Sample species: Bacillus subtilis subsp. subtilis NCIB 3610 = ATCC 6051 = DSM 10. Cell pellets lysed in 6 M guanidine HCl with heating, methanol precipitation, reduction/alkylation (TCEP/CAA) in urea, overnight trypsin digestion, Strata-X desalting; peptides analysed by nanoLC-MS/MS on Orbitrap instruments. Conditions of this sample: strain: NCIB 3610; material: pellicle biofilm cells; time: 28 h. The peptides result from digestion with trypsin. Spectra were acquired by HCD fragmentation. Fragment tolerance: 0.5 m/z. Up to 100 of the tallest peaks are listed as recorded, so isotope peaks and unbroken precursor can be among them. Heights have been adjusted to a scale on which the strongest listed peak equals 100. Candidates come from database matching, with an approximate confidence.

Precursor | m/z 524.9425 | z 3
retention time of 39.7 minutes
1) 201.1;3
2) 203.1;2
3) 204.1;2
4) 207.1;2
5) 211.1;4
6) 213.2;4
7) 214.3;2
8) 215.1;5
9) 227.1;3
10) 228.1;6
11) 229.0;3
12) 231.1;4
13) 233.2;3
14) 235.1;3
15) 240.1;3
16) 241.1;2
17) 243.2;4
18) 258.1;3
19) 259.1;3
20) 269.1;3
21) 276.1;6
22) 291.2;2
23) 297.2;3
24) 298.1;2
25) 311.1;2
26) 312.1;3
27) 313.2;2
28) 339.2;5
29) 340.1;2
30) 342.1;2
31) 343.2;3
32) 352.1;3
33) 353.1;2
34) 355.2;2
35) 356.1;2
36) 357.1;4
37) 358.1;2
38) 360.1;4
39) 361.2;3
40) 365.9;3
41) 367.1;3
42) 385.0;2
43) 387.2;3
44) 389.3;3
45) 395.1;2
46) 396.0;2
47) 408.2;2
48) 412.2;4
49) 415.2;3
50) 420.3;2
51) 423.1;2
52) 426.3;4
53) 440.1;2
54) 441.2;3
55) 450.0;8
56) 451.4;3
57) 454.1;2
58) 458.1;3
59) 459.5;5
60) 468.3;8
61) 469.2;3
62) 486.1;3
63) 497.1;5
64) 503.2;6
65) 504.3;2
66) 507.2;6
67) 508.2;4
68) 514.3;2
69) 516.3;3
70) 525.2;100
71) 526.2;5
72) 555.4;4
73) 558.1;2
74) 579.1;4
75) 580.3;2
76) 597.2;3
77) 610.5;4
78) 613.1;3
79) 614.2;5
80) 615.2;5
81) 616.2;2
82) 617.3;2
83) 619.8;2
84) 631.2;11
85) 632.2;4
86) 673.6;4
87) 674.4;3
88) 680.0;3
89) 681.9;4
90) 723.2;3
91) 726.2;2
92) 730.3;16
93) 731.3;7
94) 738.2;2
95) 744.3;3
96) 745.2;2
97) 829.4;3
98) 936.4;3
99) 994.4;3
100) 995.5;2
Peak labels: 276.1 y2 +EK; 503.2 y4 +NI; 631.2 y5 +Q; 730.3 y6 +V; 829.4 y7 +V; 415.2 y7++; 385.0 b4; 486.1 b5 +T; 744.3 b7 +EE; 597.2 b6-H2O; 504.3 y4 M+1; 632.2 y5 M+1; 731.3 y6 M+1
Best hit: EGVVTEEVVQNIEK (confidence 99%)
Mods: none; Elemental formula: C67H113N17O26; Error: +0.9 ppm; Share of listed intensity explained: 16%; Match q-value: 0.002; Protein match: 2-oxoglutarate dehydrogenase E1 component (odhA, P23129); Measured neutral mass: 1571.806 Da; Stretches of unproven order: E1-V4, N11-I12, E13-K14